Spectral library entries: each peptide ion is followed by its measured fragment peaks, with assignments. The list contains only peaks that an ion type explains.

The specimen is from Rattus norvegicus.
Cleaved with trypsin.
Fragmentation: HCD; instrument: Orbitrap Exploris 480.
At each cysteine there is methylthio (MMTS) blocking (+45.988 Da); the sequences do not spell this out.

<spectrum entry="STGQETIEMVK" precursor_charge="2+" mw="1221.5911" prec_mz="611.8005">
<mz>129.102 130.086 147.113 161.092 189.087 228.098 506.263 602.796 720.396 849.436 1034.523</mz>
<relInt>429 233 485 303 363 97 149 1000 280 429 446</relInt>
<assignment>"y1-H2O" "y1-NH3" "y1" "a2" "b2" "b3-H2O" "y4" "precursor-H2O(2+)" "y6" "y7" "y9"</assignment>
</spectrum>
Probability: 0.99